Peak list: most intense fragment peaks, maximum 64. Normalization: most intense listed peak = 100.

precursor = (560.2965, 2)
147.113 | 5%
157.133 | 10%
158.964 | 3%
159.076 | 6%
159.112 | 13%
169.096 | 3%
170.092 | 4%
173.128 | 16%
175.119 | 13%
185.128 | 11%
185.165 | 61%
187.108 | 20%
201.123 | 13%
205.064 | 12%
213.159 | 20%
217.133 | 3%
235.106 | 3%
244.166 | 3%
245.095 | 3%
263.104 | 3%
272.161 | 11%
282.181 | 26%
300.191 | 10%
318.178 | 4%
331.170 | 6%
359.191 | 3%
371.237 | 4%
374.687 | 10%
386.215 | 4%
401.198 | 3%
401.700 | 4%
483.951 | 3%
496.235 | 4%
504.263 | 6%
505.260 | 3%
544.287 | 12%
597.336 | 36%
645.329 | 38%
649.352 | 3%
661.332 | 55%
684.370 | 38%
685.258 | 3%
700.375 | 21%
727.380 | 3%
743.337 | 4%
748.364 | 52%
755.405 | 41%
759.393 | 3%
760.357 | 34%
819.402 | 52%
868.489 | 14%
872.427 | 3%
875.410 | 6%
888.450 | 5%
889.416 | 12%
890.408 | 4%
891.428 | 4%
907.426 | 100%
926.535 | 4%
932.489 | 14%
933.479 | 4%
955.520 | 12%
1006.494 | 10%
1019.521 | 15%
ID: IVFDTGTGGPR
Probability correct: 90%
Mass error: +5.7 ppm
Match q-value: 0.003
Protein: Cell wall anchor protein (B9G79_05635, A0A1Z3N6J3)
Measured neutral mass: 1118.578 Da
Residues the ladder does not order: G6-T7, G8-P10
Peak labels:
147.113 | 5% unknown
157.133 | 10% unknown
158.964 | 3% unknown
159.076 | 6% unknown
159.112 | 13% unknown
169.096 | 3% unknown
170.092 | 4% unknown
173.128 | 16% unknown
175.119 | 13% y1
185.128 | 11% unknown
185.165 | 61% a2
187.108 | 20% unknown
201.123 | 13% unknown
205.064 | 12% unknown
213.159 | 20% b2
217.133 | 3% unknown
235.106 | 3% unknown
244.166 | 3% unknown
245.095 | 3% unknown
263.104 | 3% unknown
272.161 | 11% unknown
282.181 | 26% unknown
300.191 | 10% unknown
318.178 | 4% unknown
331.170 | 6% unknown
359.191 | 3% unknown
371.237 | 4% unknown
374.687 | 10% unknown
386.215 | 4% y4
401.198 | 3% unknown
401.700 | 4% unknown
483.951 | 3% unknown
496.235 | 4% unknown
504.263 | 6% unknown
505.260 | 3% unknown
544.287 | 12% y6
597.336 | 36% unknown
645.329 | 38% y7
649.352 | 3% unknown
661.332 | 55% unknown
684.370 | 38% unknown
685.258 | 3% unknown
700.375 | 21% unknown
727.380 | 3% unknown
743.337 | 4% y8-NH3
748.364 | 52% unknown
755.405 | 41% unknown
759.393 | 3% unknown
760.357 | 34% y8
819.402 | 52% unknown
868.489 | 14% unknown
872.427 | 3% unknown
875.410 | 6% unknown
888.450 | 5% unknown
889.416 | 12% y9-H2O
890.408 | 4% unknown
891.428 | 4% unknown
907.426 | 100% y9
926.535 | 4% unknown
932.489 | 14% unknown
933.479 | 4% unknown
955.520 | 12% unknown
1006.494 | 10% y10
1019.521 | 15% unknown

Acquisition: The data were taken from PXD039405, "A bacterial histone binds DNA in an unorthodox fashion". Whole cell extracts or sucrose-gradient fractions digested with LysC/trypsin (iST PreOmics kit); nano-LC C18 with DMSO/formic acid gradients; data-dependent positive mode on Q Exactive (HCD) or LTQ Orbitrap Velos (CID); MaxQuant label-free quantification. Sample details: organism: Bdellovibrio bacteriovorus; material: cells; extract: whole cell extract; method: Q Exactive, HCD, 120 min gradient. Protease used: trypsin. Precursors were fragmented using HCD.